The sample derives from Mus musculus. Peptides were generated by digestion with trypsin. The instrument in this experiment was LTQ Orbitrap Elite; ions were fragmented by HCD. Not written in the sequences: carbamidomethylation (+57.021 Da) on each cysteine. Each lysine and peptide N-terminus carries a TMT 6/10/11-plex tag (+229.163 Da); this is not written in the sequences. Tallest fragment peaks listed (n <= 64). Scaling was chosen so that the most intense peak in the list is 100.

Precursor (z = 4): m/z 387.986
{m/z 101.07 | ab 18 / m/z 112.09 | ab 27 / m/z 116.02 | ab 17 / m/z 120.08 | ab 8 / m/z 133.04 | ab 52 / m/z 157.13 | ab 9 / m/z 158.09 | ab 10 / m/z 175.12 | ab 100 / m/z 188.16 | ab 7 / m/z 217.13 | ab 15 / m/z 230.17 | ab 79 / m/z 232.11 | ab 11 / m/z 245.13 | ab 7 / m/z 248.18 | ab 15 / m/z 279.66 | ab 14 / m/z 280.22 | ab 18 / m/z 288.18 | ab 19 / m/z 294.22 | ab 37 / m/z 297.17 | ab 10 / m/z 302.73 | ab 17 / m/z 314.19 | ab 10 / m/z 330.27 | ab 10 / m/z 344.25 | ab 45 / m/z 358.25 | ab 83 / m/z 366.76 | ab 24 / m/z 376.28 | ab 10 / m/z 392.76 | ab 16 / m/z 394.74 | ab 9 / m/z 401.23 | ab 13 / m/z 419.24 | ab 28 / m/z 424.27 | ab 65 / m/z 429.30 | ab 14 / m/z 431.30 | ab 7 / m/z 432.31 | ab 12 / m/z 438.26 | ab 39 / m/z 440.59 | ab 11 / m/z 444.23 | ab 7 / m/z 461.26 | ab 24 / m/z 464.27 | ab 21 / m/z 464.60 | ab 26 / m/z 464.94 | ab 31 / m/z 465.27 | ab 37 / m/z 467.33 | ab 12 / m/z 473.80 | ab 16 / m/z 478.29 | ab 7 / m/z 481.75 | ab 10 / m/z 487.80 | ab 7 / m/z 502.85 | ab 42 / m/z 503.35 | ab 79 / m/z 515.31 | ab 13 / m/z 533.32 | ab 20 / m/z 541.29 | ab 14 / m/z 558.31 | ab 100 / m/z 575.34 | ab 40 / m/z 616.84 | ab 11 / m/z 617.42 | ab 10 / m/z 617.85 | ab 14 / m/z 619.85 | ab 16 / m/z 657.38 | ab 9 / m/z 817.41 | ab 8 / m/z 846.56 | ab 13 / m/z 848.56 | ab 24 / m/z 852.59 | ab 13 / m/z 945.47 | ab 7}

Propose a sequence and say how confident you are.
1) KQCVPFRR: confident

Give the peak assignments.
imm Q 101.07
imm R-17 112.09
imm F 120.08
imm C(cam) 133.04
y1-17 158.09
y1 175.12
whole tag 230.17
y4-17^2+ 279.66
y4^2+ 288.18
b1^2+ 294.22
y2-17 314.19
b2^2+ 358.25
internal PFR 401.23
b3^2+ 438.26
y3-17 461.26
y3 478.29
y7^2+ 481.75
b4^2+ 487.80
y4-17 558.31
y4 575.34
y5-17 657.38
y6-17 817.41
y7-17 945.47

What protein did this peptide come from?
Large ribosomal subunit protein uL22 (Rpl17, Q9CPR4), residues 55 to 62 (not unique: other genes encoding it, 1).

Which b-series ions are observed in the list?
b1, b2, b3 and b4.

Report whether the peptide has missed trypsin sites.
Missed after K1 and R7; count 2.

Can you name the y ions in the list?
y1, y3, y4 and y7.